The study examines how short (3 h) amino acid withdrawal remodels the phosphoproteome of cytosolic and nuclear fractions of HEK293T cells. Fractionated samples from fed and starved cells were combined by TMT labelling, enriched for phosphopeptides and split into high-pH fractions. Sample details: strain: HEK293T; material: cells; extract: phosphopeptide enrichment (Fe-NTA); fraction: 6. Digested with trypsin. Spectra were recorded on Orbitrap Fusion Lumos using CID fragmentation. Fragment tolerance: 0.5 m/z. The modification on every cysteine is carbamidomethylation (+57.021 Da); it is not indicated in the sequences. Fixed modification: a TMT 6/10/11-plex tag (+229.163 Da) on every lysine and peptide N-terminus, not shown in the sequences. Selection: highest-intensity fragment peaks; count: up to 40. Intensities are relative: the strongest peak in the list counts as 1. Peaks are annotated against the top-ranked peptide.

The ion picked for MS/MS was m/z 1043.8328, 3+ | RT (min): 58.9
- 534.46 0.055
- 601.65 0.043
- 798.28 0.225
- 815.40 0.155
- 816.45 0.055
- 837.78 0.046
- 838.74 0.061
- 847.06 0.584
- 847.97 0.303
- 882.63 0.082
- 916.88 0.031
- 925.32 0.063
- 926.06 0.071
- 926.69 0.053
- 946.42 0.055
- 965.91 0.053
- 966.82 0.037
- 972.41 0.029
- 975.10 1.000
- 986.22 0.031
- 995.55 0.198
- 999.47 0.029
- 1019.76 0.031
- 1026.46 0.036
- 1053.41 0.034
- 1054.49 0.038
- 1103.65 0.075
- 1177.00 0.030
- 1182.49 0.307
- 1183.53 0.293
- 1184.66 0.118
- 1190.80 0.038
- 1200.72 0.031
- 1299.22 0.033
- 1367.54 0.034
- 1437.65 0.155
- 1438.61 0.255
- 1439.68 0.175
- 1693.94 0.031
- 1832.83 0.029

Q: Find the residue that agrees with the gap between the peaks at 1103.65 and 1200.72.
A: The spacing of 97.07 matches proline (P), whose residue mass is 97.05.

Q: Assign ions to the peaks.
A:
534.46 y3 +GTK
815.40 y6 +PAL
1103.65 y9 +GAC
1200.72 y10 +P
1367.54 y11 +S[Phospho]
847.06 y16(2+)
882.63 y17(2+) +A
1177.00 y23(2+)
1053.41 b9
1182.49 b10 +E
1437.65 b13 +PSA
837.78 y16-H2O(2+)
1832.83 y18-H2O
816.45 y6 iso1

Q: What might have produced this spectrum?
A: SISSSSFGAEPSAPGGGGS[Phospho]PGACPALGTK
Est. probability: 99%
Next best: -

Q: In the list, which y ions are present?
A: y3, y6, y9, y10, y11, y16, y17 and y23.

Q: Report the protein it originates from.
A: Reticulon-3 (RTN3, O95197), residues 12 to 40.

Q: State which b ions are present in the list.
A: b9, b10 and b13.

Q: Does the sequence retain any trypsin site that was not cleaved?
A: No, none.